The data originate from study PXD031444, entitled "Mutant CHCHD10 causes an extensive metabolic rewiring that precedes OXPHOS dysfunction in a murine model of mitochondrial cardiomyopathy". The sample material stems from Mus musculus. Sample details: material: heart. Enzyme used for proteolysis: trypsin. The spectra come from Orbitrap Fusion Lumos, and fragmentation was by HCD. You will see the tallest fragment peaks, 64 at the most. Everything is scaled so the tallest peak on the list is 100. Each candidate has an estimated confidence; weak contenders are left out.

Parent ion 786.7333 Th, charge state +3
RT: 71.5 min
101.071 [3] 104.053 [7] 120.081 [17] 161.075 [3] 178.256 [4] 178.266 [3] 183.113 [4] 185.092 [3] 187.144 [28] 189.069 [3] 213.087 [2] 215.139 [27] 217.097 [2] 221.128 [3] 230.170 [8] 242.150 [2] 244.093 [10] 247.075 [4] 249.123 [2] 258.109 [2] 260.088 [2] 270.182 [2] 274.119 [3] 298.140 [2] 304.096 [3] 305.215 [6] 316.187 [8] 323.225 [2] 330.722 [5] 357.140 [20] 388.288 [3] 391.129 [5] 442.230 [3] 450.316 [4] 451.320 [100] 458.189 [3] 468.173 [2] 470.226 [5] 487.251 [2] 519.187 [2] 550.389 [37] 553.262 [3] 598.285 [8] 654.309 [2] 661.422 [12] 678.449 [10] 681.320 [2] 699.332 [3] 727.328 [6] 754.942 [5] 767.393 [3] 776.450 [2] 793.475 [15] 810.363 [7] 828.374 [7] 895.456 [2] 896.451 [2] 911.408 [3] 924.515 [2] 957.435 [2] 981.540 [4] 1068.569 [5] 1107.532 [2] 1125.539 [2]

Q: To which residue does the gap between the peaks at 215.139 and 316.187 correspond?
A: Spacing 101.048 -> threonine (T), residue mass 101.048.

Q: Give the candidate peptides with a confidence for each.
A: TLTPSGDLQETFSGMDQVK[TMTpro] [0.99]

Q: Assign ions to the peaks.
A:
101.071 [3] [imm. Q] 104.053 [7] [imm. M] 120.081 [17] [imm. F] 161.075 [3] [internal GM-CO] 178.256 [4] [?] 178.266 [3] [?] 183.113 [4] [?] 185.092 [3] [internal PS] 187.144 [28] [a2] 189.069 [3] [internal GM] 213.087 [2] [?] 215.139 [27] [b2] 217.097 [2] [?] 221.128 [3] [internal TF-CO] 230.170 [8] [?] 242.150 [2] [internal LQ] 244.093 [10] [internal DQ] 247.075 [4] [internal MD] 249.123 [2] [internal TF] 258.109 [2] [internal QE] 260.088 [2] [internal SGD] 270.182 [2] [?] 274.119 [3] [?] 298.140 [2] [?] 304.096 [3] [internal GMD] 305.215 [6] [whole tag] 316.187 [8] [b3] 323.225 [2] [?] 330.722 [5] [?] 357.140 [20] [internal PSGD] 388.288 [3] [?] 391.129 [5] [internal SGMD] 442.230 [3] [?] 450.316 [4] [?] 451.320 [100] [y1] 458.189 [3] [?] 468.173 [2] [?] 470.226 [5] [internal PSGDL] 487.251 [2] [?] 519.187 [2] [?] 550.389 [37] [y2] 553.262 [3] [?] 598.285 [8] [internal PSGDLQ] 654.309 [2] [b7-H2O] 661.422 [12] [y3-NH3] 678.449 [10] [y3] 681.320 [2] [?] 699.332 [3] [?] 727.328 [6] [?] 754.942 [5] [?] 767.393 [3] [b8-H2O] 776.450 [2] [y4-NH3] 793.475 [15] [y4] 810.363 [7] [?] 828.374 [7] [?] 895.456 [2] [b9-H2O] 896.451 [2] [b9-H2O isotope] 911.408 [3] [?] 924.515 [2] [y5] 957.435 [2] [?] 981.540 [4] [y6] 1068.569 [5] [y7] 1107.532 [2] [?] 1125.539 [2] [b11-H2O]